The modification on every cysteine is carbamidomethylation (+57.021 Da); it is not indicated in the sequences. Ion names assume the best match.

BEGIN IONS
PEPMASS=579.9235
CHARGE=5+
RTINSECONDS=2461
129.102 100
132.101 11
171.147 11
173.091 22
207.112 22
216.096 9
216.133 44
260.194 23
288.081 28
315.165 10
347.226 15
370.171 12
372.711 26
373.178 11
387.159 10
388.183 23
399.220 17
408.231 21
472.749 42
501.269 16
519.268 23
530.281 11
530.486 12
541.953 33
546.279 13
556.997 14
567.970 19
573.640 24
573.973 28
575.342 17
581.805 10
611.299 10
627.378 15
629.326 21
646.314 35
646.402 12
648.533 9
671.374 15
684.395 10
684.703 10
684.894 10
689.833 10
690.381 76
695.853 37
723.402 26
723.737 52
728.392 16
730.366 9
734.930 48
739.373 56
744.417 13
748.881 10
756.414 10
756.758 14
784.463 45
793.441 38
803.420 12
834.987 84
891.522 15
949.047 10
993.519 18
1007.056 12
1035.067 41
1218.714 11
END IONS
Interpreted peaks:
mz,ion
129.10,y1-H2O
173.09,b2
216.10,SAG internal
288.08,GDD internal
315.17,VTN internal
370.17,b5-H2O
388.18,b5
501.27,b6
557.00,y15+++
627.38,y11++
629.33,b7
671.37,y18+++
690.38,y19+++
723.40,y20+++
723.74,y20+++ iso1
728.39,b8
734.93,y13++
784.46,y14++
834.99,y15++
891.52,y16++
949.05,y17++
1035.07,y19++
Potential peptides:
1. TASAGIQVVGDDLTVTNPKRIAKAVNEK - strong, 90%
Modified residues: none | Chemical formula: C124H215N37O42 | Theoretical neutral mass: 2894.5825 Da | Mass error: -0.5 ppm | Taxon: Homo sapiens | Stretches of unproven order: T1-A2, S3-G5, T16-N17, P18-K28

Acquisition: The material is from Homo sapiens. Fragmentation used: HCD.